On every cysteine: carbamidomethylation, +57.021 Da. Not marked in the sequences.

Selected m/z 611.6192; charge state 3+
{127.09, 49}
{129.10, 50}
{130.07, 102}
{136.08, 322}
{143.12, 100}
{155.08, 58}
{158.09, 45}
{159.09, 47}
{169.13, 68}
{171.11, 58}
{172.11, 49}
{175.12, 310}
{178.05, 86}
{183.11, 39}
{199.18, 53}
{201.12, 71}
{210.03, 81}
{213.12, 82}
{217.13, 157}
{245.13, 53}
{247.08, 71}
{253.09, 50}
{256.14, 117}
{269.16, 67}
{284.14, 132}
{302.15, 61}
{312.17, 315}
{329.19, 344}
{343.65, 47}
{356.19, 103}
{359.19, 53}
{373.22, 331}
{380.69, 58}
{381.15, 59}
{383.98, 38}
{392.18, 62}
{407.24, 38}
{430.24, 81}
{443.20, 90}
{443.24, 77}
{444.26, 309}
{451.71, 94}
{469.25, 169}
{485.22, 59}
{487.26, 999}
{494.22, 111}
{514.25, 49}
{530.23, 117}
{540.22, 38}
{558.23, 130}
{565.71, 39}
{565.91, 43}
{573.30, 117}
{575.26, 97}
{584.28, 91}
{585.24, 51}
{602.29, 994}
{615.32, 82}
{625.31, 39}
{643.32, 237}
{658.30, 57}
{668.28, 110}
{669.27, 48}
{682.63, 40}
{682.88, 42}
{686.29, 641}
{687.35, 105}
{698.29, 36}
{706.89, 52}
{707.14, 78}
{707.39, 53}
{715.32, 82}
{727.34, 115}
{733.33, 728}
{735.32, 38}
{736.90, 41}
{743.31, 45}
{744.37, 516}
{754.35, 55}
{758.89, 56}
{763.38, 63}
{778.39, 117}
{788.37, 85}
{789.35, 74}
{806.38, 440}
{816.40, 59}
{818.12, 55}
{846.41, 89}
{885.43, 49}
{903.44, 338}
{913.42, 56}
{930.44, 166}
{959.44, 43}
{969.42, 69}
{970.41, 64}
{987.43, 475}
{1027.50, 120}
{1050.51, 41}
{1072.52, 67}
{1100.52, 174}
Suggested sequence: TGFHDQPFGLMDGTPGR - confident, 99%
Precursor mass error: +2.5 ppm | Share of listed intensity explained: 57% | Cleavages seen: 12 of 16 | Order taken from the database: T1-H4, P15-G16
Fragment ions: internal PG-CO 127.09 | internal GL-CO 143.12 | internal PG 155.08 | y1-NH3 158.09 | internal GL 171.11 | y1 175.12 | internal PF-CO 217.13 | internal PF 245.13 | internal MD 247.08 | internal HD 253.09 | internal PFG 302.15 | y3-NH3 312.17 | y3 329.19 | b6^2 343.65 | internal HDQ 381.15 | b7^2 392.18 | y4 430.24 | b4 443.20 | y5-H2O 469.25 | b9-H2O^2 485.22 | y5 487.26 | b9^2 494.22 | a5 530.23 | b5-H2O 540.22 | b5 558.23 | y6-H2O 584.28 | y6 602.29 | a6 658.30 | b6-H2O 668.28 | b6 686.29 | y7-H2O 715.32 | y7 733.33 | y8 846.41 | y9-H2O 885.43 | y9 903.44 | a9 959.44 | b9-H2O 969.42 | b9-NH3 970.41 | b9 987.43 | y10 1050.51 | a10 1072.52 | b10 1100.52

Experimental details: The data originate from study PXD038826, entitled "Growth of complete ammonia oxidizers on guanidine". Taxon: Candidatus Nitrospira inopinata. enzyme=trypsin. Data were collected with HCD fragmentation on Q Exactive HF.